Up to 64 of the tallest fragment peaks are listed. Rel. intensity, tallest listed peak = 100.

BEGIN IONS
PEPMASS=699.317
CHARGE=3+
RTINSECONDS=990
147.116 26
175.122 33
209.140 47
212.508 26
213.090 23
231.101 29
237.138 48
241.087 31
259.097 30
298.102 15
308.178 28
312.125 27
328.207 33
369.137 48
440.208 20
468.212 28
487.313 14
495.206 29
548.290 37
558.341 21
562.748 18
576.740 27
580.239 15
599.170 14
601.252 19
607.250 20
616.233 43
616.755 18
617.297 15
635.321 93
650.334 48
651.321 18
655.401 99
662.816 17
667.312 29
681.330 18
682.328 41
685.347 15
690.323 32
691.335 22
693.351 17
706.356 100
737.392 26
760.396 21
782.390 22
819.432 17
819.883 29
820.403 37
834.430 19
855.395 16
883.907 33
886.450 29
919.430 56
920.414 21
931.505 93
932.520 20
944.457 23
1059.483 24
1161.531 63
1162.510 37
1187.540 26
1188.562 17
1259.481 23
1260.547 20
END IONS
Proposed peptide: EEAGAGEQHQDC[Carbamidomethyl]EPAAAAVR, 99%
Modified residues: carbamidomethylation on C12
Calculated mass: 2094.9025 Da
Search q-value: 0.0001
Protein: Ubinuclein-1 (UBN1, Q9NPG3)
Protein positions: 27-46
Order not shown by the fragments: G6-Q8, C12-E13, A16-V19
Ions assigned:
- 175.122: y1
- 231.101: a2
- 241.087: b2-H2O
- 259.097: b2
- 312.125: b3-H2O
- 328.207: y7++
- 369.137: b4-H2O
- 487.313: y5
- 558.341: y6
- 576.740: b11++
- 655.401: y7
- 662.816: y12++
- 819.883: y15++
- 855.395: y16++
- 883.907: y17++
- 919.430: y18++
- 944.457: y9
- 1059.483: y10
- 1187.540: y11

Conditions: Organism of origin: Homo sapiens. Recorded for this sample: strain: HK-2; material: cells; treatment: sodium oxalate. Digestion was done with trypsin. Acquired on Q Exactive with HCD.